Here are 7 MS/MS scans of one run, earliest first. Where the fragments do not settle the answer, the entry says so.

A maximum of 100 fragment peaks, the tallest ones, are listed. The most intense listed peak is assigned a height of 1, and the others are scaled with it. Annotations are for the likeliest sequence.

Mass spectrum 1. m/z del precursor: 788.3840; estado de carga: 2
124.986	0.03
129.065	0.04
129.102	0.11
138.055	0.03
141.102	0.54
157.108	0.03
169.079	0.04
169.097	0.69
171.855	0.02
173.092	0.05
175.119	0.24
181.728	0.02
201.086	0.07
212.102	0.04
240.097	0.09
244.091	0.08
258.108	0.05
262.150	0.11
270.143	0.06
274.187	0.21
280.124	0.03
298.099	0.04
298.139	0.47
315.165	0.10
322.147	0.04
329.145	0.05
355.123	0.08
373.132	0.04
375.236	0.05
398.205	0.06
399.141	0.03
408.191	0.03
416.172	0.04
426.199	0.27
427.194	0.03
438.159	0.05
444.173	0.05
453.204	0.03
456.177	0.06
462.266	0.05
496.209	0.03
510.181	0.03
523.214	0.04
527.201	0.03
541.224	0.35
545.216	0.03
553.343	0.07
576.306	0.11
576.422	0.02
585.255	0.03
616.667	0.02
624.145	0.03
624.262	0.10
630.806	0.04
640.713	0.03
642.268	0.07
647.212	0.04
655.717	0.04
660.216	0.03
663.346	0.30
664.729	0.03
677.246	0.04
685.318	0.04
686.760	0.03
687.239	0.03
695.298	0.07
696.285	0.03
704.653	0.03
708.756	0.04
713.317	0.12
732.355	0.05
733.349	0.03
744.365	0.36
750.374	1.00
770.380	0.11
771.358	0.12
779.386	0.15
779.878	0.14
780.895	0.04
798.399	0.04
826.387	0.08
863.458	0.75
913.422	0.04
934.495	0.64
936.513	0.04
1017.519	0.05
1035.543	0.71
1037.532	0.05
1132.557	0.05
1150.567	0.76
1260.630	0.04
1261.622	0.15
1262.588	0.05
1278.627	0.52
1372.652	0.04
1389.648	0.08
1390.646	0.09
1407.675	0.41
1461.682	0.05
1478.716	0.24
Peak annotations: [(175.119, "y1 +R"), (262.150, "y2 +S"), (375.236, "y3 +I"), (462.266, "y4 +S"), (576.306, "y5 +N"), (663.346, "y6 +S"), (750.374, "y7 +S"), (863.458, "y8 +L"), (934.495, "y9 +A"), (1035.543, "y10 +T"), (1150.567, "y11 +D"), (1278.627, "y12 +Q"), (1407.675, "y13 +E"), (1478.716, "y14 +A"), (169.097, "b2 +PA"), (298.139, "b3 +E"), (426.199, "b4 +Q"), (541.224, "b5 +D"), (642.268, "b6 +T"), (713.317, "b7 +A"), (826.387, "b8 +L"), (913.422, "b9 +S"), (157.108, "y1-H2O"), (732.355, "y7-H2O"), (733.349, "y7-NH3"), (1132.557, "y11-H2O"), (630.806, "y12-H2O++"), (1389.648, "y13-H2O"), (1390.646, "y13-NH3"), (1461.682, "y14-NH3"), (408.191, "b4-H2O"), (523.214, "b5-H2O"), (624.262, "b6-H2O"), (695.298, "b7-H2O"), (696.285, "b7-NH3"), (141.102, "a2"), (270.143, "a3"), (398.205, "a4"), (685.318, "a7"), (798.399, "a8"), (779.386, "p-H2O++"), (779.878, "p-NH3++"), (173.092, "internal-TA"), (201.086, "internal-AE"), (240.097, "internal-EQ-H2O"), (244.091, "internal-QD"), (258.108, "internal-EQ"), (315.165, "internal-NSI"), (329.145, "internal-AEQ"), (355.123, "internal-EQD-H2O"), (373.132, "internal-EQD"), (444.173, "internal-AEQD")]
Best match: PAEQDTALSSNSISR
How sure: 99%
Calculated monoisotopic mass: 1574.7536 Da | From protein: Thyroxine-binding globulin (LOC127375470, A0A8P4KNY5) | Residues whose order the peaks leave open: none

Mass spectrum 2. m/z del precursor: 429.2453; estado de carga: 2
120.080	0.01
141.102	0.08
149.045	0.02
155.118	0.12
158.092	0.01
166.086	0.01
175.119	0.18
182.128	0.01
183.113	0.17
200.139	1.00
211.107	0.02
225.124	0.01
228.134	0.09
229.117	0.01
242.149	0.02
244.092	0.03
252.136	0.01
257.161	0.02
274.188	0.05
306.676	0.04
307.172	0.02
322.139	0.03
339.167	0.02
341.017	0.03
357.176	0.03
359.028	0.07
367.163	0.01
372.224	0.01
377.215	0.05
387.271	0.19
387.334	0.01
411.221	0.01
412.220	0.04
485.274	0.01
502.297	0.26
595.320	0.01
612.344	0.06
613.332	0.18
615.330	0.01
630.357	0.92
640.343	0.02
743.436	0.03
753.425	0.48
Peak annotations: [(175.119, "y1 +R"), (274.188, "y2 +V"), (387.271, "y3 +L"), (502.297, "y4 +D"), (630.357, "y5 +Q"), (743.436, "y6 +I"), (372.224, "y6++"), (228.134, "b2 +NI"), (158.092, "y1-NH3"), (257.161, "y2-NH3"), (485.274, "y4-NH3"), (612.344, "y5-H2O"), (613.332, "y5-NH3"), (306.676, "y5-H2O++"), (307.172, "y5-NH3++"), (211.107, "b2-NH3"), (339.167, "b3-NH3"), (200.139, "a2"), (229.117, "internal-DL"), (242.149, "internal-IQ"), (244.092, "internal-QD"), (357.176, "internal-IQD")]
Best match: NIQDLVR
How sure: 99%
Calculated monoisotopic mass: 856.4767 Da | Residues whose order the peaks leave open: none

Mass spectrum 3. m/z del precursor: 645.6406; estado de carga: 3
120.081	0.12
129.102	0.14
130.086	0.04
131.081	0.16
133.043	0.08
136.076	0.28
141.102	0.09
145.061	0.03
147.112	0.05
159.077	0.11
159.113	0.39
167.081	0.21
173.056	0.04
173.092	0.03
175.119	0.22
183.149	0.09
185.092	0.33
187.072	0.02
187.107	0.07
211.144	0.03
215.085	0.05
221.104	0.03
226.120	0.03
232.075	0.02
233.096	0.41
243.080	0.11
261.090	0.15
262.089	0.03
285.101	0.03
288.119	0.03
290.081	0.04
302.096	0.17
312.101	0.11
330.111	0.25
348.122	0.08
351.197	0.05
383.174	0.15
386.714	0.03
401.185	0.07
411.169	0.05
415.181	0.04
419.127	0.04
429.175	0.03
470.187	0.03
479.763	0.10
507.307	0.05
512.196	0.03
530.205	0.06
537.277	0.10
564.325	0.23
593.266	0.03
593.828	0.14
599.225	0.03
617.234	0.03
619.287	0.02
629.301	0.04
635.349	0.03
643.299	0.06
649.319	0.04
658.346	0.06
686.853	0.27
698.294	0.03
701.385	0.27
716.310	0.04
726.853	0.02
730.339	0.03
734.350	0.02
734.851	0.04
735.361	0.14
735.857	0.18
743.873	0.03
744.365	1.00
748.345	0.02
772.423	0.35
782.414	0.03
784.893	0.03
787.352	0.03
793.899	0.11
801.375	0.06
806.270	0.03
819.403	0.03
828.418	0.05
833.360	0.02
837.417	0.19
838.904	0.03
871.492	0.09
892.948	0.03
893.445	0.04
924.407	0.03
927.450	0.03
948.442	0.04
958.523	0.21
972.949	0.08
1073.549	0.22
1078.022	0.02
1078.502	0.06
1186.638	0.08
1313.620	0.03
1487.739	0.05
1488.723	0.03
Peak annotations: [(175.119, "y1 +R"), (507.307, "y4 +GFK"), (564.325, "y5 +G"), (701.385, "y6 +H"), (351.197, "y6++"), (772.423, "y7 +A"), (386.714, "y7++"), (871.492, "y8 +V"), (958.523, "y9 +S"), (479.763, "y9++"), (1073.549, "y10 +D"), (537.277, "y10++"), (1186.638, "y11 +L"), (658.346, "y12++ +E"), (686.853, "y13++ +G"), (1487.739, "y14 +N(+0.98)"), (744.365, "y14++"), (793.899, "y15++ +V"), (837.417, "y16++ +S"), (261.090, "b2 +EM"), (348.122, "b3 +S"), (735.361, "y14-H2O++"), (735.857, "y14-NH3++"), (784.893, "y15-H2O++"), (828.418, "y16-H2O++"), (243.080, "b2-H2O"), (330.111, "b3-H2O"), (429.175, "b4-H2O"), (233.096, "a2"), (145.061, "internal-N(+0.98)G-CO"), (159.077, "internal-GE-CO"), (159.113, "internal-SV-CO"), (173.056, "internal-N(+0.98)G"), (187.072, "internal-GE"), (187.107, "internal-SV"), (302.096, "internal-N(+0.98)GE"), (415.181, "internal-N(+0.98)GEL"), (120.081, "imm F")]
Best match: EMSVN(+0.98)GELDSVAHGGFKR as its M+1 isotope
How sure: 90%
Calculated monoisotopic mass: 1932.9000 Da | From protein: Inter-alpha-trypsin inhibitor heavy chain 3b, tandem duplicate 1 (LOC127372346, A0A8P4KPX1) | Residues whose order the peaks leave open: E1-M2, G15-K17

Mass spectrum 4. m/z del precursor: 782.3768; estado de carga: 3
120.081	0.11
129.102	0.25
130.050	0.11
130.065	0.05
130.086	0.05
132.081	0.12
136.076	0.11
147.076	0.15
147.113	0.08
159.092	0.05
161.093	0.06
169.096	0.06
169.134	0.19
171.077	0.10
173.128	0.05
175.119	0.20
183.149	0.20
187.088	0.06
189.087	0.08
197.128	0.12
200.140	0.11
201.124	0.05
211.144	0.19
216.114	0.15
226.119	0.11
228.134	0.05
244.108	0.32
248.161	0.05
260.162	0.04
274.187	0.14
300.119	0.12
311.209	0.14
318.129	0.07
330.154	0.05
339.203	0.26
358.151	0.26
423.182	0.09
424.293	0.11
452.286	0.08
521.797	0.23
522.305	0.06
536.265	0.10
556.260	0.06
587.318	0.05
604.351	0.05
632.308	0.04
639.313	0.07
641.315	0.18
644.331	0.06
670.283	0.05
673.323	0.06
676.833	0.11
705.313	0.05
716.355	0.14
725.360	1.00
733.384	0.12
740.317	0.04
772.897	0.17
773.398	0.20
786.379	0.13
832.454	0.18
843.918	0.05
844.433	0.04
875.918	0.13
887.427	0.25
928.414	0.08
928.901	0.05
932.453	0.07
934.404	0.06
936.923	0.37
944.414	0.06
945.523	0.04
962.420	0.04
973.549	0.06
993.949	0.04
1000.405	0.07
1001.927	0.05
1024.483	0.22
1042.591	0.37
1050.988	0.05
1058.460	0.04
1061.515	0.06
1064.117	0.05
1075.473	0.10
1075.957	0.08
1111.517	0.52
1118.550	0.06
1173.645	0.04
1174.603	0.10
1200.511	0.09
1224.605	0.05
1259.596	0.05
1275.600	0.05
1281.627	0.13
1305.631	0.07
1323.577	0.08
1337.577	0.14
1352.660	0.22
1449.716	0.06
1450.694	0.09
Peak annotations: [(175.119, "y1 +R"), (274.187, "y2 +V"), (705.313, "y6"), (962.420, "y8 +EQ"), (1323.577, "y11 +TM(+15.99)L"), (875.918, "y15++"), (932.453, "y16++ +L"), (189.087, "b2 +ST"), (318.129, "b3 +E"), (244.108, "y4-NH3++"), (944.414, "y8-H2O"), (843.918, "y15-CH4SO++"), (171.077, "b2-H2O"), (300.119, "b3-H2O"), (161.093, "a2"), (136.076, "imm Y")]
Best match: STEYLGELKTM(+15.99)LEQNSDDVR as its M+1 isotope
How sure: 85%
Other contenders: none of these (15%)
Calculated monoisotopic mass: 2343.0900 Da | From protein: Apolipoprotein Eb (A0A8C4DAF8) | Residues whose order the peaks leave open: S1-T2, G6-K9, T10-L12, E13-Q14, N15-D18

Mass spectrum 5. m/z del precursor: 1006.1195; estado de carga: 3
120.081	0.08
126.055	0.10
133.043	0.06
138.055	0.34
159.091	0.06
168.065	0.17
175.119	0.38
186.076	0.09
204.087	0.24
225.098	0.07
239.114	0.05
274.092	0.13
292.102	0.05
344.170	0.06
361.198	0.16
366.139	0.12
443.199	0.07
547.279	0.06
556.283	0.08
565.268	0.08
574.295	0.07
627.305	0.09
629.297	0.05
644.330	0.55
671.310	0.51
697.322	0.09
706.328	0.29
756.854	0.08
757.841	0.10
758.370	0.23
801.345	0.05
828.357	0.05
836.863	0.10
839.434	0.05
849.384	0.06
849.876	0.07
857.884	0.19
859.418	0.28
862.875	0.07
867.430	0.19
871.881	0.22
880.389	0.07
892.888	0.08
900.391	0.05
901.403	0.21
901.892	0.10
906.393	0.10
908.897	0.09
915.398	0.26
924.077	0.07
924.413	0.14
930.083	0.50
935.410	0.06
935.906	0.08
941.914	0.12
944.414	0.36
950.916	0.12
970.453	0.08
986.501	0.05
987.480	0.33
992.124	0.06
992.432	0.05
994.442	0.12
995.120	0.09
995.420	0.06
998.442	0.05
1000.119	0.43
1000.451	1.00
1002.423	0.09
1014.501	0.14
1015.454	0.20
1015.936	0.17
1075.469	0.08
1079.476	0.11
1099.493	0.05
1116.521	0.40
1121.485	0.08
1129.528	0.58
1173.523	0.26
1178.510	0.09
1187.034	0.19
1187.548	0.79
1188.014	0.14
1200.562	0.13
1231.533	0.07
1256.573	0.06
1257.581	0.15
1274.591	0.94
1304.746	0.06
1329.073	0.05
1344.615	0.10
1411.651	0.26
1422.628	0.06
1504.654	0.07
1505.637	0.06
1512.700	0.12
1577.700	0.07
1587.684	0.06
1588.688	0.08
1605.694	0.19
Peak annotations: [(175.119, "y1 +R"), (361.198, "y2 +W"), (547.279, "y3 +W"), (644.330, "y4 +P"), (758.370, "y5 +N"), (859.418, "y6 +T"), (987.480, "y7 +Q"), (1116.521, "y8 +E"), (1187.548, "y9 +A"), (1274.591, "y10 +S"), (1411.651, "y11 +H"), (706.328, "y11++"), (1512.700, "y12 +T"), (756.854, "y12++"), (836.863, "y13++ +C(+57.02)"), (880.389, "y14++ +S"), (908.897, "y15++ +G"), (944.414, "y16++ +A"), (1075.469, "y18++ +FD"), (1173.523, "y20++ +PV"), (930.083, "y24+++"), (556.283, "b5"), (671.310, "b6 +D"), (867.430, "b8 +PV"), (1014.501, "b9 +F"), (1129.528, "b10 +D"), (565.268, "b10++"), (1200.562, "b11 +A"), (1257.581, "b12 +G"), (629.297, "b12++"), (1344.615, "b13 +S"), (1504.654, "b14 +C(+57.02)"), (1605.694, "b15 +T"), (871.881, "b16++ +H"), (915.398, "b17++ +S"), (950.916, "b18++ +A"), (1079.476, "b20++ +EQ"), (344.170, "y2-NH3"), (627.305, "y4-NH3"), (970.453, "y7-NH3"), (1099.493, "y8-NH3"), (1256.573, "y10-H2O"), (697.322, "y11-H2O++"), (828.357, "y13-NH3++"), (900.391, "y15-NH3++"), (935.410, "y16-H2O++"), (935.906, "y16-NH3++"), (1587.684, "b15-H2O"), (1588.688, "b15-NH3"), (862.875, "b16-H2O++"), (906.393, "b17-H2O++"), (941.914, "b18-H2O++"), (1121.485, "b21-NH3++"), (1178.510, "b22-NH3++"), (839.434, "a8"), (986.501, "a9"), (1577.700, "a15"), (1000.119, "p-H2O+++"), (1000.451, "p-NH3+++"), (225.098, "internal-HS"), (239.114, "internal-TH"), (443.199, "internal-DGNR"), (120.081, "imm F"), (133.043, "imm C(cam)"), (159.091, "imm W")]
Best match: IDGNRDPVFDAGSC(+57.02)THSAEQTNPWWR
How sure: 99%
Calculated monoisotopic mass: 3015.3318 Da | From protein: Fucose binding lectin (B5AXH0) | Residues whose order the peaks leave open: I1-D2, G3-R5, P7-V8

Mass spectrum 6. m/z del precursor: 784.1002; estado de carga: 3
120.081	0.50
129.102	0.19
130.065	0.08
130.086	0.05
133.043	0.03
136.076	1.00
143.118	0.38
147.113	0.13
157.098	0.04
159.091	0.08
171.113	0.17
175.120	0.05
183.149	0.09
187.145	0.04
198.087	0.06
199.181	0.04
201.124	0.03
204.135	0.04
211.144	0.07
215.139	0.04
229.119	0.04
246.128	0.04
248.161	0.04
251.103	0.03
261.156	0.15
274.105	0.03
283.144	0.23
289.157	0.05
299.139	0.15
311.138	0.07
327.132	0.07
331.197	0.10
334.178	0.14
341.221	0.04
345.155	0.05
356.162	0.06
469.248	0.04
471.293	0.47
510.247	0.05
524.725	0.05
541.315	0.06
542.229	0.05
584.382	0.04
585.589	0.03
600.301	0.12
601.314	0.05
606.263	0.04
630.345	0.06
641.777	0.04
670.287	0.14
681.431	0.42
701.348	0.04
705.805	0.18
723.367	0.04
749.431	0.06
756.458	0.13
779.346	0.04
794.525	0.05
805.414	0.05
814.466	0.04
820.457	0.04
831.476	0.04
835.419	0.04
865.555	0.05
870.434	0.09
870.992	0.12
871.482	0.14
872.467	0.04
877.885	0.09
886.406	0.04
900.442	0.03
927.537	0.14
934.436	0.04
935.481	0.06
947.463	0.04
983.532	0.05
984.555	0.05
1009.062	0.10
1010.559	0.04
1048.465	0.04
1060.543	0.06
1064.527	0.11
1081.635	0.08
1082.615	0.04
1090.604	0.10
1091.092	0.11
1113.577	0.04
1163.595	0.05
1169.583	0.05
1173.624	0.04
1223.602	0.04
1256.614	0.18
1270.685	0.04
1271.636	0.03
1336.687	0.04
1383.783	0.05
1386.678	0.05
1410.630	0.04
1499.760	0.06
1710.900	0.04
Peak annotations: [(147.113, "y1 +K"), (204.135, "y2 +G"), (261.156, "y3 +G"), (471.293, "y5 +PL"), (584.382, "y6 +L"), (681.431, "y7 +P"), (341.221, "y7++"), (794.525, "y8 +I"), (865.555, "y9 +A"), (756.458, "y14++"), (870.992, "y16++ +NN(+0.98)"), (927.537, "y17++ +L"), (1009.062, "y18++ +Y"), (1090.604, "y19++ +Y"), (171.113, "b2 +AV"), (334.178, "b3 +Y"), (835.419, "b14++"), (129.102, "y1-H2O"), (130.086, "y1-NH3"), (143.118, "a2"), (183.149, "internal-IP-CO"), (187.145, "internal-TI-CO"), (211.144, "internal-IP"), (215.139, "internal-TI"), (120.081, "imm F"), (136.076, "imm Y")]
Best match: AVYYLNN(+0.98)ERFTIAIPLPLGGK
How sure: 65%
Other contenders: AVYYLN(+0.98)NERFTIAIPLPLGGK (30%)
The doubt is over which residue is modified.
From protein: Vitellogenin domain-containing protein (apobb.1, A0A8C4GX89)

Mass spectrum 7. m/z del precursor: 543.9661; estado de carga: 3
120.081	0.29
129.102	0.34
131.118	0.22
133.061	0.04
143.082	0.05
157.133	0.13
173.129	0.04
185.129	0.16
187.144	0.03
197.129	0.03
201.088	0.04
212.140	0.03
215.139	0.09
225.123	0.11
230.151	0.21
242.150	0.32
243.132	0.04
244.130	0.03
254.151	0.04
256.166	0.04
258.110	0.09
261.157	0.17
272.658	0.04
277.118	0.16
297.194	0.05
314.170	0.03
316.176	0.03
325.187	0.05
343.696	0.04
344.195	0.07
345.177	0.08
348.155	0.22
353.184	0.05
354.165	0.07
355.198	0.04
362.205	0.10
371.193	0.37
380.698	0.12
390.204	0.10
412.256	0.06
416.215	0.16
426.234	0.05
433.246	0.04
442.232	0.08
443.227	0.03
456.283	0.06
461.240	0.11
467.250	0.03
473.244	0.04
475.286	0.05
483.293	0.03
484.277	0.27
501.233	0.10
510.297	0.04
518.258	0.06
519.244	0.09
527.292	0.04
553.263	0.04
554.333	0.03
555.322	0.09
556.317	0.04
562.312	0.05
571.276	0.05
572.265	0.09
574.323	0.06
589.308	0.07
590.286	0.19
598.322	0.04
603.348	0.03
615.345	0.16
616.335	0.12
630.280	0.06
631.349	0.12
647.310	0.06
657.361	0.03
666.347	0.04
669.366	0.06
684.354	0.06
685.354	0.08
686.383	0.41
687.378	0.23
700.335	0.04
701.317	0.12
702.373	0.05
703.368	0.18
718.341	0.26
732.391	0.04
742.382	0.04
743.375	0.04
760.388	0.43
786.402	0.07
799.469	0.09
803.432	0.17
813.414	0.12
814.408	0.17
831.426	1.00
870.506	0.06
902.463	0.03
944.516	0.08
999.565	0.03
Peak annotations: [(133.061, "y1 +N"), (261.157, "y2 +K"), (362.205, "y3 +T"), (475.286, "y4 +I"), (272.658, "y5++ +S(-18.01)"), (615.345, "y6 +A"), (686.383, "y7 +A"), (343.696, "y7++"), (799.469, "y8 +I"), (870.506, "y9 +A"), (242.150, "b2 +LQ"), (371.193, "b3 +E"), (484.277, "b4 +I"), (631.349, "b5 +F"), (760.388, "b6 +E"), (831.426, "b7 +A"), (944.516, "b8 +I"), (244.130, "y2-NH3"), (344.195, "y3-H2O"), (345.177, "y3-NH3"), (598.322, "y6-NH3"), (225.123, "b2-NH3"), (353.184, "b3-H2O"), (354.165, "b3-NH3"), (467.250, "b4-NH3"), (742.382, "b6-H2O"), (813.414, "b7-H2O"), (456.283, "a4"), (603.348, "a5"), (732.391, "a6"), (803.432, "a7"), (143.082, "internal-AA"), (157.133, "internal-AI-CO"), (185.129, "internal-AI"), (187.144, "internal-IT-CO"), (197.129, "internal-IT-H2O"), (201.088, "internal-EA"), (212.140, "internal-TK-H2O"), (215.139, "internal-IT"), (230.151, "internal-TK"), (243.132, "internal-EI"), (254.151, "internal-AS(-18.01)I"), (256.166, "internal-AIA"), (258.110, "internal-QE"), (277.118, "internal-FE"), (314.170, "internal-EAI"), (325.187, "internal-IAAS(-18.01)"), (348.155, "internal-FEA"), (355.198, "internal-AS(-18.01)IT"), (390.204, "internal-EIF"), (412.256, "internal-S(-18.01)ITK"), (461.240, "internal-IFEA"), (518.258, "internal-QEIF"), (519.244, "internal-EIFE"), (120.081, "imm F")]
Best match: LQEIFEAIAAS(-18.01)ITKN
How sure: 85%
Other contenders: none of these (15%)
Calculated monoisotopic mass: 1628.8774 Da | From protein: Apolipoprotein A-I (LOC127362115, A0A8P4GDQ8) | Residues whose order the peaks leave open: L1-Q2

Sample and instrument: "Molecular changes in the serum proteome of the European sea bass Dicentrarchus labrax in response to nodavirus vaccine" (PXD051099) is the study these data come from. This sample is of Dicentrarchus labrax origin. Serum proteins run briefly into SDS-PAGE, excised as a single band, trypsin digested; peptides separated by reverse-phase nanoLC (Vanquish Neo) and analysed label-free on an Orbitrap Exploris 480. Experimental condition: material: blood serum. Proteolysis: trypsin. Recorded on Orbitrap Exploris 480.